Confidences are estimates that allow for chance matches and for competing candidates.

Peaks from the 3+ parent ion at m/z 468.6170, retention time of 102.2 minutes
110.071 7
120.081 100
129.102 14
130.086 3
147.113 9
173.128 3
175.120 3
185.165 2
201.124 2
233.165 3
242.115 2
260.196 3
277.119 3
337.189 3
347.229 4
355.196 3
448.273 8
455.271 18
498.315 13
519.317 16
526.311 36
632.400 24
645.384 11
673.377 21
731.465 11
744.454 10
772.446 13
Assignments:
147.113	y1
260.196	y2
347.229	y3
448.273	y4
519.317	y5
632.400	y6
731.465	y7
455.271	b4
526.311	b5
673.377	b6
337.189	b6^2
772.446	b7
129.102	y1-H2O
130.086	y1-NH3
498.315	a5
645.384	a6
744.454	a7
173.128	int SL-CO
201.124	int SL
120.081	imm(F)
Candidates:
#1 RIGQAFVIATSLK (99%)
Elemental formula: C64H110N18O17; Precursor mass error: -0.3 ppm; Share of listed intensity explained: 93%; Bonds covered: 9 of 12; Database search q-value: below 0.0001; Protein: Large ribosomal subunit protein eL6 (rpl-6, P47991); Organism: Caenorhabditis elegans; Observed mass: 1402.829 Da; Residues the ladder does not order: R1-Q4

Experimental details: The sample was sourced from Caenorhabditis elegans. Sample conditions: material: whole animals, neuronal proteins labelled by TurboID; genotype: pan-neuronal pkc-1(A160E) gain of function; pan-neuronal TurboID; time: young adult; extract: streptavidin-enriched proteins, total peptides. Enzymatic digestion was performed using trypsin. These are HCD spectra acquired on Q Exactive HF.